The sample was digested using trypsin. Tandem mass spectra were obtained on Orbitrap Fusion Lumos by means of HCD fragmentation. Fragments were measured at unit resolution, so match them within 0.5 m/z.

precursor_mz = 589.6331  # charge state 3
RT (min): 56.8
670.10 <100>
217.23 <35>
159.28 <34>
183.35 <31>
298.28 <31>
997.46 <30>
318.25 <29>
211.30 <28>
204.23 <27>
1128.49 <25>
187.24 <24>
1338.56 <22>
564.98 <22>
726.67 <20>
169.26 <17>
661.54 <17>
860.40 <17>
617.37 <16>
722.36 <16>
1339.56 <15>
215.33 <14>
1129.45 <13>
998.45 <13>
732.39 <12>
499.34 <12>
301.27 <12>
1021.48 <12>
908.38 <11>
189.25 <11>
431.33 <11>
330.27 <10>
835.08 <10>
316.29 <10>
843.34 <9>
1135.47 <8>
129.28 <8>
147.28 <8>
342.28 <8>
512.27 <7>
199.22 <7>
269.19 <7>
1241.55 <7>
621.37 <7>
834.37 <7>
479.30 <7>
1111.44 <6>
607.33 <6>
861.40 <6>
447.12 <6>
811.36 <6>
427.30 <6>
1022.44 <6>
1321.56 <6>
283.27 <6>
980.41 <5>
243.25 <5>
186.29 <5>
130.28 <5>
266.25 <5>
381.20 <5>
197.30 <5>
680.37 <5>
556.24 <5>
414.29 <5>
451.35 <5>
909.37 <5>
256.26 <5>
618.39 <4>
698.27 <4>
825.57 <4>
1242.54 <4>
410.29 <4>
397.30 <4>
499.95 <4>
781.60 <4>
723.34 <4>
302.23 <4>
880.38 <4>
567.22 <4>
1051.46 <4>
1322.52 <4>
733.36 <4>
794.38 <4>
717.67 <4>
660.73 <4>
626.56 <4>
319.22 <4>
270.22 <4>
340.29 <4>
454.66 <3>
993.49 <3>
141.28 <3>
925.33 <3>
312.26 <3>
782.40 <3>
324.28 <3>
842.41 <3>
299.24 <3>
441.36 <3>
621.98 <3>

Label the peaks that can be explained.
ion	m/z
y1	147.28
b2-H2O	169.26
b2	187.24
y2	204.23
b4(2+)	215.33
b3-H2O	298.28
y3-NH3	301.27
b3	316.29
y3	318.25
y4-NH3	414.29
y4	431.33
y8(2+)	499.34
y9(2+)	564.98
y5	617.37
y5 13C	618.39
y11(2+)	670.10
y12(2+)	726.67
y6	732.39
y6 13C	733.36
y7-NH3	843.34
y7	860.40
y7 13C	861.40
y8	997.46
y8 13C	998.45
y9	1128.49
y9 13C	1129.45
y10	1241.55
y10 13C	1242.54
y11	1338.56
y11 13C	1339.56

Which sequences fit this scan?
VSELPIMHQDWLNGK
Confidence in the match: 99%

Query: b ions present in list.
b2, b3 and b4.

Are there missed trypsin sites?
Zero.

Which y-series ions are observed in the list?
y1, y2, y3, y4, y5, y6, y7, y8, y9, y10, y11 and y12.